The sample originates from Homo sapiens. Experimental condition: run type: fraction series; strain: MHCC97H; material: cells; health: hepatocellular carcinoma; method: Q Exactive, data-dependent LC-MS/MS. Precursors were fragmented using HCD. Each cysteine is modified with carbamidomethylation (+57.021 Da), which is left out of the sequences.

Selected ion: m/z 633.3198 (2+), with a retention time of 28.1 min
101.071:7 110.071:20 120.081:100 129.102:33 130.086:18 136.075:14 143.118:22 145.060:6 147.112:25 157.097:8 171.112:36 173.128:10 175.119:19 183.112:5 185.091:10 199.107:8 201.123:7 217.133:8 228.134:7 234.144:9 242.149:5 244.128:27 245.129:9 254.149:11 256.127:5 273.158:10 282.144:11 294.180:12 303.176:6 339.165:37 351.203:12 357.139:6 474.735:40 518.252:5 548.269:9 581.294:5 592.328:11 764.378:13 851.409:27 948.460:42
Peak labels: 147.112: y1, 234.144: y2, 592.328: y6, 764.378: y8, 851.409: y9, 948.460: y10, 474.735: y10++, 548.269: y11++, 171.112: b2, 129.102: y1-H2O, 130.086: y1-NH3, 143.118: a2, 145.060: SG internal, 157.097: PS-CO internal, 173.128: SL-CO internal, 183.112: SL-H2O internal, 185.091: PS internal, 201.123: SL internal, 217.133: FP-CO internal, 245.129: FP internal, 357.139: PSGD internal, 120.081: immonium F
Putative peptide: VAFPSGDASSLSK
Conf.: very high, 99%
Chemical formula: C55H88N14O20; Mass error: -3.9 ppm; Matched intensity: 67%; Protein: DmX-like protein 2 (DMXL2, Q8TDJ6); Protein's organism: Homo sapiens; Neutral mass: 1264.625 Da; Order taken from the database: V1-A2, G6-D7, A8-L11